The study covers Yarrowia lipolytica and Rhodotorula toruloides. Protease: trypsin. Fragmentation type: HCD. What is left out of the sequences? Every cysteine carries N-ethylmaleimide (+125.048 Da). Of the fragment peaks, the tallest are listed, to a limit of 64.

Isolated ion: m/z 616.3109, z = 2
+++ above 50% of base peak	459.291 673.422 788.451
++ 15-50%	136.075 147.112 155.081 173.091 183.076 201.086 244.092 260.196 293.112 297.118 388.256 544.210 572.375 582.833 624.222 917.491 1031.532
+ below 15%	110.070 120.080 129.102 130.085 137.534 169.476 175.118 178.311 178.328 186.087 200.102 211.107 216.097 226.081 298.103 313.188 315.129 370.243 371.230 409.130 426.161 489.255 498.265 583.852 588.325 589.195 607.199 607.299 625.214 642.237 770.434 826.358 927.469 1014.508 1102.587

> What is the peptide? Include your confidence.
1) EANEDTLAQLK, 99%

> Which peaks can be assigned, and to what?
129.102: y1-18
130.085: y1-17
147.112: y1
173.091: a2
183.076: b2-18
186.087: int AN
200.102: int AQ
201.086: b2
216.097: int NE-28
226.081: int NE-18
244.092: int NE
260.196: y2
297.118: b3-18
298.103: b3-17
313.188: int LAQ
315.129: b3
370.243: y3-18
371.230: y3-17
388.256: y3
426.161: b4-18
459.291: y4
572.375: y5
642.237: b6-18
673.422: y6
770.434: y7-18
788.451: y7
826.358: b8-18
917.491: y8
1014.508: y9-17
1031.532: y9

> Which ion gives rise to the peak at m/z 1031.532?
Ion: y9. m/z: 1031.532. Corresponds to the last 9 residues (NEDTLAQLK), charge 1+.

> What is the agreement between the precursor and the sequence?
Referenced to the computed m/z of 616.3119, the error is -1.6 ppm.

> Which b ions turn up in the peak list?
b2 and b3.

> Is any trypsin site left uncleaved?
Zero.